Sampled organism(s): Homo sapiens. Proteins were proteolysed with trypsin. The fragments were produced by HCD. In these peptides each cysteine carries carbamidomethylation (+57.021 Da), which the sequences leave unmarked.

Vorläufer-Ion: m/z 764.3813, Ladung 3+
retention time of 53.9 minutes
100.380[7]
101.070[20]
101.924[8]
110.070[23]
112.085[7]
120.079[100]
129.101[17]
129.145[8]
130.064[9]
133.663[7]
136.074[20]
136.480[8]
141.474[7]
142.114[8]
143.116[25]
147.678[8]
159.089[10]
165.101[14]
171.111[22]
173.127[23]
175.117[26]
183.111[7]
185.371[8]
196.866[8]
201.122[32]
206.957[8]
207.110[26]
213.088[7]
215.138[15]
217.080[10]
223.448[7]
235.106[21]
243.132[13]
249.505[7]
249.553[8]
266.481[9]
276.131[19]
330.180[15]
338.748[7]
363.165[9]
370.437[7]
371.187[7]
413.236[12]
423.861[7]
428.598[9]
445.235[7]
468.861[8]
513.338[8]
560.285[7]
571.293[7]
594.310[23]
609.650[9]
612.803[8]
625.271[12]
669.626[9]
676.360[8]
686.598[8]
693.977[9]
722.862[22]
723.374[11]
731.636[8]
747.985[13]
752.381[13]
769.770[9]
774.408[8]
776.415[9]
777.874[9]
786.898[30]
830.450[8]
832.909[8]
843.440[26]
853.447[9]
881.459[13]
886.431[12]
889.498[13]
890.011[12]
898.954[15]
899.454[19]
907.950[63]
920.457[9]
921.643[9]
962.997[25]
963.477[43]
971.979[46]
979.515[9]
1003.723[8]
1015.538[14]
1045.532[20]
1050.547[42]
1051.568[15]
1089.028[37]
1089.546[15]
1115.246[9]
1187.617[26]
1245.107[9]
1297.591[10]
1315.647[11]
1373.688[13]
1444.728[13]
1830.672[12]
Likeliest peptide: LSFQELQAWHGLQTFSLER isolated at M+1
Confidence in the match: 0.90
Not ruled out: -
Mods: none
Chemical formula: C105H156N28O30
Theoretical neutral mass: 2289.1542 Da
Source protein: Semaphorin-3B (SEMA3B, Q13214)
Protein positions: 33-51
Species: Homo sapiens
Observed mass: 2290.122 Da (M+1 peak)
Order not shown by the fragments: G11-Q13, T14-E18
Identified fragments: 101.070 immonium Q, 110.070 immonium H, 112.085 immonium R-NH3, 120.079 immonium F, 143.116 internal GL-CO, 159.089 immonium W, 171.111 internal GL, 173.127 a(2), 175.117 y(1), 183.111 b(2)-H2O, 201.122 b(2), 207.110 internal SF-CO, 215.138 internal EL-CO, 235.106 internal SF, 243.132 internal EL, 276.131 internal FQ, 330.180 b(3)-H2O, 363.165 internal SFQ, 371.187 internal QEL, 594.310 y(10)²⁺, 722.862 y(12)²⁺, 752.381 y(6), 777.874 y(13)-H2O²⁺, 786.898 y(13)²⁺, 843.440 y(14)²⁺, 898.954 y(15)-H2O²⁺, 899.454 b(8)-H2O, 907.950 y(15)²⁺, 962.997 y(16)-H2O²⁺, 963.477 y(16)-NH3²⁺, 971.979 y(16)²⁺, 1045.532 y(17)²⁺, 1050.547 y(9), 1089.028 y(18)²⁺, 1187.617 y(10), 1373.688 y(11), 1444.728 y(12)